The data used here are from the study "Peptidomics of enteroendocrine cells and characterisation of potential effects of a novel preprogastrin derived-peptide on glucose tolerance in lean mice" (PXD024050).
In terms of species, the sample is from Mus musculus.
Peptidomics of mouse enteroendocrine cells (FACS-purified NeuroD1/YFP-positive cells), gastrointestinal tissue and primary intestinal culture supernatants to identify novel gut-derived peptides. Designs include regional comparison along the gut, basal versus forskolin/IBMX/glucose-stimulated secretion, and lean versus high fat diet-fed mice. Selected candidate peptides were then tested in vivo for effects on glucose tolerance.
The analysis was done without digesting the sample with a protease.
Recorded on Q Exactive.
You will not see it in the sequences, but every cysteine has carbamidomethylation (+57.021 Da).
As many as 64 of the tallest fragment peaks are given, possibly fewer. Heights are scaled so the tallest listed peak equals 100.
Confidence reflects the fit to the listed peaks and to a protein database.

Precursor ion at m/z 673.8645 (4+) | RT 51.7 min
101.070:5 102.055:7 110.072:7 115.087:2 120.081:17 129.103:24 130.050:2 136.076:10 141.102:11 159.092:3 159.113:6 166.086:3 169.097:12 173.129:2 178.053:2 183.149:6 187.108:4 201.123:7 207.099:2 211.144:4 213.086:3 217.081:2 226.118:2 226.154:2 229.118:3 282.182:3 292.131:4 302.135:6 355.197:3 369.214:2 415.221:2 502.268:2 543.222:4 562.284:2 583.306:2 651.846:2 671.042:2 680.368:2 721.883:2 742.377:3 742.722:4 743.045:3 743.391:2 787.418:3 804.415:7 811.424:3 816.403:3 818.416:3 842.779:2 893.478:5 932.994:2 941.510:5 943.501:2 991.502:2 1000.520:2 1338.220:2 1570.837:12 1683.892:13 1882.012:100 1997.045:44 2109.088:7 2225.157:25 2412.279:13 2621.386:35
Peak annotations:
  721.883 y11++
  1570.837 y12 +Q
  1683.892 y13 +I
  1882.012 y15 +PT
  941.510 y15++
  1997.045 y16 +D
  2225.157 y18 +DI
  742.377 y18+++
  804.415 y20+++ +SV
  2621.386 y22 +PL
  169.097 b2 +AP
  282.182 b3 +L
  369.214 b4 +S
  583.306 b6 +VD
  811.424 b8 +ID
  129.103 y1-H2O
  932.994 y15-NH3++
  991.502 b10-H2O
  141.102 a2
  159.113 int(SV-CO)
  173.129 int(LS-CO)
  183.149 int(PL-CO)
  187.108 int(SV)
  201.123 int(LS)
  211.144 int(PL)
  213.086 int(DP)
  229.118 int(DI)
  302.135 int(SVD)
  415.221 int(LSVD)
  101.070 imm(Q)
  102.055 imm(E)
Match: APLSVDIDPTIQQVRQEEREQIK - 99%
Elemental formula: C115H194N34O40; Backbone bonds with an ion: 11 of 22; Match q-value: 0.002; From protein: Keratin, type II cytoskeletal 7 (Krt7, Q9DCV7); Protein positions: 68-90; Protein's organism: Mus musculus